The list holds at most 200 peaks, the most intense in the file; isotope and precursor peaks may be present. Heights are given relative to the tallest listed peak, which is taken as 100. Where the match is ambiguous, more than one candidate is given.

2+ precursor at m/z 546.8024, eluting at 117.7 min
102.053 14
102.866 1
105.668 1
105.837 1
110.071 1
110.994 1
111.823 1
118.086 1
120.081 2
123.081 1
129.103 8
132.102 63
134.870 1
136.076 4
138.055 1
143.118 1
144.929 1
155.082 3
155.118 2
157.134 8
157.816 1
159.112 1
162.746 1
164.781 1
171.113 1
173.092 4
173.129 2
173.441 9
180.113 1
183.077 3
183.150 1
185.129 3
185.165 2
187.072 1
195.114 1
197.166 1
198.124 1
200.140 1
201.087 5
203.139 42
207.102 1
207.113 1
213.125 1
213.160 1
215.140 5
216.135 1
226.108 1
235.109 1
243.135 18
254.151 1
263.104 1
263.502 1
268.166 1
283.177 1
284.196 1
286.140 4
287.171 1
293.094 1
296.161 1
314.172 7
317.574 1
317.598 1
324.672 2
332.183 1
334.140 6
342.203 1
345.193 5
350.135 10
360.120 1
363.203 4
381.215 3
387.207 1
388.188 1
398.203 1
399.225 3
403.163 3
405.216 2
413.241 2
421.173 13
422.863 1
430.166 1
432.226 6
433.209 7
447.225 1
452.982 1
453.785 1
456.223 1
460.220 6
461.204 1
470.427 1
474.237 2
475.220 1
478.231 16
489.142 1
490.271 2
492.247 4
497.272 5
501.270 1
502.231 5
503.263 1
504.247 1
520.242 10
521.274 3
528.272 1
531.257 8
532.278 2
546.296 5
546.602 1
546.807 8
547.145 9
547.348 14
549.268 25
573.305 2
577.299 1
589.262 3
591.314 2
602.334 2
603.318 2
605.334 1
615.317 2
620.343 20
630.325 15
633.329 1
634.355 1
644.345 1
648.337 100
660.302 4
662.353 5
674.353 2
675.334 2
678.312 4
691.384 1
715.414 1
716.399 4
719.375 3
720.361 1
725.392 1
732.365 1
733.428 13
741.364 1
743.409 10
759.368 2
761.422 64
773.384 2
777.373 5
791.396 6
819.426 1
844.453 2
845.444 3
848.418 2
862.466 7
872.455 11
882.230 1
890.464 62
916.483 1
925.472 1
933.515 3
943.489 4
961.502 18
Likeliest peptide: KSFDAVLEAL (confidence 0.99)
Mods: none
Formula: C50H81N11O16
Explained intensity: 71%
Cleavages seen: 8 of 9
Protein's organism: Homo sapiens
Observed mass: 1091.590 Da
Residues the ladder does not order: K1-S2
Ion assignments: 120.081 (Imm-F), 132.102 (y1+), 143.118 (int AV-CO), 171.113 (int AV), 173.092 (int EA-CO), 183.077 (int EA-H2O), 185.129 (y2-H2O+), 185.165 (int VL-CO), 187.072 (int DA), 198.124 (b2-H2O+), 201.087 (int EA), 203.139 (y2+), 207.113 (int SF-CO), 213.160 (int VL), 215.140 (int LE-CO), 216.135 (b2+), 235.109 (int SF), 243.135 (int LE), 263.104 (int FD), 284.196 (int AVL), 286.140 (int DAV), 314.172 (y3-H2O+), 324.672 (b6++), 332.183 (y3+), 334.140 (int FDA), 342.203 (int VLE), 345.193 (b3-H2O+), 350.135 (int SFD), 363.203 (b3+), 381.215 (b7++), 399.225 (int DAVL), 413.241 (int AVLE), 421.173 (int SFDA), 433.209 (int FDAV), 460.220 (b4-H2O+), 461.204 (b4-NH3+), 478.231 (b4+), 521.274 (a5+), 531.257 (b5-H2O+), 549.268 (b5+), 620.343 (a6+), 630.325 (b6-H2O+), 648.337 (b6+), 733.428 (a7+), 743.409 (b7-H2O+), 761.422 (b7+), 862.466 (a8+), 872.455 (b8-H2O+), 890.464 (b8+), 943.489 (b9-H2O+), 961.502 (b9+)

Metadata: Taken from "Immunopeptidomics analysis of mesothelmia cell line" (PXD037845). Derived from Homo sapiens. Take into account that no protease digestion was applied to these peptides. Mass spectrometer: Orbitrap Fusion.